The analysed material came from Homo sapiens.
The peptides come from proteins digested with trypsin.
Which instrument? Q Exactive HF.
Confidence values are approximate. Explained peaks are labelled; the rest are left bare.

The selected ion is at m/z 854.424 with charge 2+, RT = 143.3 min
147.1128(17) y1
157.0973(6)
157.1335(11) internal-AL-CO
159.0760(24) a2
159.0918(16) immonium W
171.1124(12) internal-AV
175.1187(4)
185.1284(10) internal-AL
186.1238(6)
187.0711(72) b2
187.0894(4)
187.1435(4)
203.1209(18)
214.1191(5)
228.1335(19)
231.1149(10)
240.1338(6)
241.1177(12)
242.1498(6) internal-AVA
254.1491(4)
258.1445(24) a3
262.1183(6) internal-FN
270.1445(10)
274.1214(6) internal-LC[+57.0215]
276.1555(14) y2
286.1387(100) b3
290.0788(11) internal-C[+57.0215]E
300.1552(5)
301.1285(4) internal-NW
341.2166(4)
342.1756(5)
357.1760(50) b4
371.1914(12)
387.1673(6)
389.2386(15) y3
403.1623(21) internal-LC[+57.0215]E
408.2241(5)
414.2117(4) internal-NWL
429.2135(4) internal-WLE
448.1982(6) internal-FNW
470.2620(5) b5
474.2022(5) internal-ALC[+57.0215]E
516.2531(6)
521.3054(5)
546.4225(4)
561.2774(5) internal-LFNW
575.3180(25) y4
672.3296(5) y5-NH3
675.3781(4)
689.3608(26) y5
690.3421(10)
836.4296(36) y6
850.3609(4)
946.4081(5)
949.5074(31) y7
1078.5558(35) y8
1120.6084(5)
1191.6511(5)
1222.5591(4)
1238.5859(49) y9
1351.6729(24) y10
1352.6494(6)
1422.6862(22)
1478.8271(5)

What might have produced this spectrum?
DAVALC[+57.0215]ELFNWLEK (prob. 99%)

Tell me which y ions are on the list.
y1, y2, y3, y4, y5, y6, y7, y8, y9 and y10.

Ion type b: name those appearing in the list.
b2, b3, b4 and b5.